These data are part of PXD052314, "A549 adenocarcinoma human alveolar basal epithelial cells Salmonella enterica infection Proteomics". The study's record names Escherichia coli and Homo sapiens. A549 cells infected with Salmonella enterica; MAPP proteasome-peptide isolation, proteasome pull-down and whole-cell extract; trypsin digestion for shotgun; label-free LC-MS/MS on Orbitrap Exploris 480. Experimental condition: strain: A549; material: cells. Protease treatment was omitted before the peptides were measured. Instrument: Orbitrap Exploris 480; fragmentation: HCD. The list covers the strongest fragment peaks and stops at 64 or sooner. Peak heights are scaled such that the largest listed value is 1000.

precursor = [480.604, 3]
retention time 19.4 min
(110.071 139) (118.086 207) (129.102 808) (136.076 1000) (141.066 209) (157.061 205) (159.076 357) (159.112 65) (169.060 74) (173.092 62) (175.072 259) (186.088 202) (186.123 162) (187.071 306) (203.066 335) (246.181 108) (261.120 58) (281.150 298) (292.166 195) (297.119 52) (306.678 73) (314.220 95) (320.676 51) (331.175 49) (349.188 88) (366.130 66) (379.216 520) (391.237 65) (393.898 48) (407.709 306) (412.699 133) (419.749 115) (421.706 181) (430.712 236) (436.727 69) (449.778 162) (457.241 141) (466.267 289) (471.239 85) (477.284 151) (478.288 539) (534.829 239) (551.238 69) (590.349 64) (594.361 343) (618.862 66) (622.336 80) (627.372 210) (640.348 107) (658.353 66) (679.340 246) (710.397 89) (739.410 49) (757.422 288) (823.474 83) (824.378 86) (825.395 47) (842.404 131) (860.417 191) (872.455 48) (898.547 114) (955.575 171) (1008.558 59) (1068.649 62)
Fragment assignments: 118.086: y1 +V, 246.181: y2 +K, 898.547: y8, 449.778: y8^2, 955.575: y9 +G, 478.288: y9^2, 1068.649: y10 +L, 534.829: y10^2, 627.372: y12^2 +GQ, 187.071: b2 +GE, 590.349: y11-17^2, 618.862: y12-17^2, 169.060: b2-18, 159.076: a2
Candidates, best first: {"GEGQLGPAERAKKV": "90%"}
Modifications: none
Theoretical neutral mass: 1438.7892 Da
Explained intensity: 23%
Backbone bonds with an ion: 6 of 13
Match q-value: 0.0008
Protein match: Elongation factor 2 (EEF2, P13639)
Residues: 240-253
Organism: Homo sapiens
Measured neutral mass: 1438.790 Da
Order not fixed by the main ion series: G1-E2, G3-Q4, P7-K12
Probable co-eluting peptide: SDYKGKYV/2 at m/z 480.25, with 203.066: b2, 281.150: y2, 366.130: b3, 466.267: y4, 594.361: y5, 679.340: b6, 757.422: y6, 842.404: b7, 872.455: y7